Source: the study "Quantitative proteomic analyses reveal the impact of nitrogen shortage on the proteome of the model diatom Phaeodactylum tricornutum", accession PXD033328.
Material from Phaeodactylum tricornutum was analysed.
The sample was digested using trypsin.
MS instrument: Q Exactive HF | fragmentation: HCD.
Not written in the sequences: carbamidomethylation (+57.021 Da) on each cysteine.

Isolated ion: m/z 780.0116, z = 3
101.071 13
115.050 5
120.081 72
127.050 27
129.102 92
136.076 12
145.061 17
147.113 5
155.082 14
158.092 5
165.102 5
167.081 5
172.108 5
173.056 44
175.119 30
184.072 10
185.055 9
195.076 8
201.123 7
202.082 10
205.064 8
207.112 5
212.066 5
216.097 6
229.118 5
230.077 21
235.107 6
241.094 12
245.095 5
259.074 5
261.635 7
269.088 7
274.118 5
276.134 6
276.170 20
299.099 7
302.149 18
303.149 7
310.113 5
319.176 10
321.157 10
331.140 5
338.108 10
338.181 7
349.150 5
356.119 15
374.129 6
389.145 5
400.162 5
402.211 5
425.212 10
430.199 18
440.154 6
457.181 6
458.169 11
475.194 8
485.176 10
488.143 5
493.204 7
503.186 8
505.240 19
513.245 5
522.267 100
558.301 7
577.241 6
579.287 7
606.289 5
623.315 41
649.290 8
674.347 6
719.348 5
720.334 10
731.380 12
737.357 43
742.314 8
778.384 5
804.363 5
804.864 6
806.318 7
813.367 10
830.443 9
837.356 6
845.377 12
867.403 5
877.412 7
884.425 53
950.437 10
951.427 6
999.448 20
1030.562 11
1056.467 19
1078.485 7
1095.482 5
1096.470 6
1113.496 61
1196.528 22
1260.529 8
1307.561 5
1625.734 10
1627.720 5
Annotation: y4 at 522.267, imm(F) at 120.081, y10 at 1113.496, y7 at 884.425, b2 at 173.056, y6 at 737.357, y5 at 623.315, y1 at 175.119, y11-CH4SO at 1196.528, b3 at 230.077, y8 at 999.448, int(FK) at 276.170, y4-NH3 at 505.240, y9 at 1056.467, int(PGF) at 302.149, a2 at 145.061, b5-H2O at 356.119, int(PG) at 155.082, imm(Q) at 101.071, imm(Y) at 136.076, y15++ at 845.377, a3 at 202.082, b10 at 950.437, y6-NH3 at 720.334, y3 at 425.212, y15-CH4SO++ at 813.367, y15-CH4SO at 1625.734, y2-NH3 at 321.157, y11 at 1260.529, b6-H2O at 503.186, b7 at 649.290, int(M[+15.9949]G) at 205.064, b4-H2O at 269.088, y2 at 338.181, b11 at 1078.485, y4++ at 261.635, int(SF) at 235.107, b5 at 374.129, y10-NH3 at 1096.470, int(FQ) at 276.134, int(PGFQM[+15.9949]) at 577.241, int(NT) at 216.097, y6-H2O at 719.348, b3-H2O at 212.066, y5-NH3 at 606.289, int(GGSF) at 349.150, y1-NH3 at 158.092, int(GG) at 115.050, int(SF-CO) at 207.112, y10-H2O at 1095.482, y7-NH3 at 867.403
Leading candidate: GN[+0.9840]GGSFKPGFQM[+15.9949]GGDFNTPSYR (probable, 95%)
Elemental formula: C102H144N28O34S
Backbone bonds with an ion: 16 of 21
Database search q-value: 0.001